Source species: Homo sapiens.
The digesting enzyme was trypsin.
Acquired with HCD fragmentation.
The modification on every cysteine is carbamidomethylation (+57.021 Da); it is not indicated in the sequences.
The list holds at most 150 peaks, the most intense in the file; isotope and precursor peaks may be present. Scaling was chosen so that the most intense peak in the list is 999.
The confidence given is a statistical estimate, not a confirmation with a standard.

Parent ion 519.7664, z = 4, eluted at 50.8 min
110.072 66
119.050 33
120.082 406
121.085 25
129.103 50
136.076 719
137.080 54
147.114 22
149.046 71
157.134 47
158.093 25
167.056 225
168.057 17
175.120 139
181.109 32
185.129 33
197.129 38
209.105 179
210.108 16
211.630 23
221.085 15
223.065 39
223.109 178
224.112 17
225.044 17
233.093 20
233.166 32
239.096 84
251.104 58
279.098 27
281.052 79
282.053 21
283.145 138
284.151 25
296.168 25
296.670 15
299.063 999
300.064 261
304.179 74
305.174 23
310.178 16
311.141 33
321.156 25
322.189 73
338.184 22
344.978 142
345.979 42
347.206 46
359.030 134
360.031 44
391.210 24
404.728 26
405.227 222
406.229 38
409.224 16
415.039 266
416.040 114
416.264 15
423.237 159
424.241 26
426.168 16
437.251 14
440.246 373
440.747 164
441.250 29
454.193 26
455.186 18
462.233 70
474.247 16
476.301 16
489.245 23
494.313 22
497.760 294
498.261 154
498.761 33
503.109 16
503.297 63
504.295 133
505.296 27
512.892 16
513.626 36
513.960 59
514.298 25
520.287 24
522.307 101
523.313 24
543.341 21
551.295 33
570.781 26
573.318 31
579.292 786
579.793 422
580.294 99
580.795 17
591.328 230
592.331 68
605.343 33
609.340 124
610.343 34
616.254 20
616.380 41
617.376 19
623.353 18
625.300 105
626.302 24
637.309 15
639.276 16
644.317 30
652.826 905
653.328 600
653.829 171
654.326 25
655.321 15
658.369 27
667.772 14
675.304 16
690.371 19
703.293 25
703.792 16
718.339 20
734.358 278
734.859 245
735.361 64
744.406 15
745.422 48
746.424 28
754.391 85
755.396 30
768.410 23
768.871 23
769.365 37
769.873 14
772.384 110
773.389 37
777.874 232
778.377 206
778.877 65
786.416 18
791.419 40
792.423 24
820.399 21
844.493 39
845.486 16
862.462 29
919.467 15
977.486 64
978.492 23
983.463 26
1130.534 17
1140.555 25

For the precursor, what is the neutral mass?
In daltons, 2075.036, from (m/z − 1.00728) × 4.

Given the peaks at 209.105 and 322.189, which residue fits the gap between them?
The residue mass of leucine or isoleucine (L/I) is 113.084, which matches the gap of 113.084.

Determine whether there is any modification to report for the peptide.
Modifications to report: none.

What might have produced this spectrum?
HALTVSYFYDATRNVYR
Confidence: confident
Close rivals: -

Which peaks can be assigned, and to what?
110.072: Imm-H
120.082: Imm-F
121.085: Imm-F 13C
136.076: Imm-Y
137.080: Imm-Y 13C
157.134: internal AL-CO
158.093: y1-NH3
175.120: y1
181.109: a2
185.129: internal AL
209.105: b2
210.108: b2 13C
223.109: internal SY-CO
224.112: internal SY-CO 13C
233.093: internal SY-H2O
251.104: internal SY
279.098: internal YD
283.145: internal YF-CO
284.151: internal YF-CO 13C
296.168: b6-H2O^2+
296.670: b6-H2O^2+ 13C
304.179: b3-H2O
305.174: b6^2+
311.141: internal YF
321.156: y2-NH3
322.189: b3
338.184: y2
404.728: y6^2+
405.227: b4-H2O
406.229: b4-H2O 13C
423.237: b4
424.241: b4 13C
426.168: internal FYD
437.251: y3
440.246: y7^2+
440.747: y7^2+ 13C
441.250: y7^2+ 13C2
489.245: y8-NH3^2+
494.313: a5
497.760: y8^2+
498.261: y8^2+ 13C
498.761: y8^2+ 13C2
504.295: b5-H2O
505.296: b5-H2O 13C
522.307: b5
523.313: b5 13C
551.295: y4
570.781: y9-NH3^2+
579.292: y9^2+
579.793: y9^2+ 13C
580.294: y9^2+ 13C2
580.795: y9^2+ 13C3
591.328: b6-H2O
592.331: b6-H2O 13C
609.340: b6
610.343: b6 13C
644.317: y10-NH3^2+
652.826: y10^2+
653.328: y10^2+ 13C
653.829: y10^2+ 13C2
654.326: y10^2+ 13C3
690.371: y5-NH3
734.358: y11^2+
734.859: y11^2+ 13C
735.361: y11^2+ 13C2
754.391: b7-H2O
755.396: b7-H2O 13C
768.871: y12-H2O^2+
769.365: y12-NH3^2+
769.873: y12-NH3^2+ 13C
777.874: y12^2+
778.377: y12^2+ 13C
778.877: y12^2+ 13C2
791.419: y6-NH3
792.423: y6-NH3 13C
820.399: b14^2+
862.462: y7-NH3
919.467: b8
977.486: y8-NH3
978.492: y8-NH3 13C
1140.555: y9-NH3

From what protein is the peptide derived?
Homer protein homolog 3 (HOMER3, Q9NSC5), residues 33 to 49.

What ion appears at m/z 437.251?
Identity of m/z 437.251: y3 - the last 3 residues (VYR), charge 1+.

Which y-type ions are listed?
y1, y2, y3, y4, y6, y7, y8, y9, y10, y11 and y12.